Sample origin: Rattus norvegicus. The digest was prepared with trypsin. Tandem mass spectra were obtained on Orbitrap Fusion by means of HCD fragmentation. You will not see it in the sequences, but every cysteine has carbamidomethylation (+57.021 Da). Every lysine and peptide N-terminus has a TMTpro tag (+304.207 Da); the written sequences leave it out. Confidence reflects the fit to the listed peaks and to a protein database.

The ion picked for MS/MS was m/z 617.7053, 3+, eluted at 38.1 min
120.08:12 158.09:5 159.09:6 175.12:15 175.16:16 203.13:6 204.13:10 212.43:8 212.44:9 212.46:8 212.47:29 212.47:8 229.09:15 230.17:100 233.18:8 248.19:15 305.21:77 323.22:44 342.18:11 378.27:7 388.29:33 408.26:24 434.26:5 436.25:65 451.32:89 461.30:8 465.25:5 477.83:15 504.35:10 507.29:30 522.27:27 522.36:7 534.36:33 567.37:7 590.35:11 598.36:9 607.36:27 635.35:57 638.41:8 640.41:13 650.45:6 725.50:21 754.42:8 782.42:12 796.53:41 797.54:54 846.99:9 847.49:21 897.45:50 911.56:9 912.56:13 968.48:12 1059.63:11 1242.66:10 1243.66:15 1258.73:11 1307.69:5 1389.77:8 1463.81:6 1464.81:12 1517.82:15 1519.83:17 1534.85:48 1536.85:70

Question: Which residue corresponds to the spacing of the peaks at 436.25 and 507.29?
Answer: The interval measures 71.04 and matches alanine (A), residue mass 71.04.

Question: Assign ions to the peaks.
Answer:
- y1 +K, 451.32
- y3^2+ +AK, 477.83
- b1 +M, 436.25
- b2 +A, 507.29
- b3 +Q, 635.35
- b4 +F, 782.42
- b5 +D, 897.45
- b6 +A, 968.48
- a1, 408.26
- a3, 607.36
- a4, 754.42
- Imm-F, 120.08
- tag ion, 305.21

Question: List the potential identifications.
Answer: MAQFDAKK (prob. 99%)

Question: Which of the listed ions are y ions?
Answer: y1 and y3.